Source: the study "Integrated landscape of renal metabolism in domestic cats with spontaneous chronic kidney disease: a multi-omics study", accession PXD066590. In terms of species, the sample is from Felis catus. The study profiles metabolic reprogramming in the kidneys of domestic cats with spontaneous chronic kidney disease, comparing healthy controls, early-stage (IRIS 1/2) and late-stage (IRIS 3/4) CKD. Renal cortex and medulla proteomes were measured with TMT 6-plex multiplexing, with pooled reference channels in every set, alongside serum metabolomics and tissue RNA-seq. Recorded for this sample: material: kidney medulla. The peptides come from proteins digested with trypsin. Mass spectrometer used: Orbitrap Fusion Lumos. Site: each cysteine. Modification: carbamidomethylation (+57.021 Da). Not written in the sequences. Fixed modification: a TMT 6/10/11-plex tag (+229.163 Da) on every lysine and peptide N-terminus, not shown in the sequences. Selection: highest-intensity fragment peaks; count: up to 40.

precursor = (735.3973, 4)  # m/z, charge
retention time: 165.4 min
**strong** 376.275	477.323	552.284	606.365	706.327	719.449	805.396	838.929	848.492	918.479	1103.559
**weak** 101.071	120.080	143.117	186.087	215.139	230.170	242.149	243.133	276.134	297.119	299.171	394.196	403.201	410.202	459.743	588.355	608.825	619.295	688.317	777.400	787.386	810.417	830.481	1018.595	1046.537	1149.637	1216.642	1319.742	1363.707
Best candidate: MEESVIQGLFQQGLMGIEIETK 0.99
Formula: C124[13C]8H218N28[15N]2O40S2
Calculated mass: 2937.5597 Da
Matched intensity: 86%
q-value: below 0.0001
Protein: Short/branched chain specific acyl-CoA dehydrogenase, mitochondrial (ACADSB, A0ABI7X857)
Protein's organism: Felis catus
Peak annotations:
- 376.275: y1
- 477.323: y2
- 606.365: y3
- 719.449: y4
- 848.492: y5
- 1018.595: y7
- 1149.637: y8
- 1319.742: y10
- 619.295: b3
- 706.327: b4
- 805.396: b5
- 918.479: b6
- 1046.537: b7
- 1103.559: b8
- 1216.642: b9
- 1363.707: b10
- 588.355: y3-H2O
- 830.481: y5-H2O
- 688.317: b4-H2O
- 787.386: b5-H2O
- 777.400: a5
- 186.087: QG internal
- 215.139: IE-CO internal
- 242.149: IQ internal
- 243.133: IE internal
- 276.134: FQ internal
- 299.171: IQG internal
- 101.071: Imm-Q
- 120.080: Imm-F
- 230.170: whole tag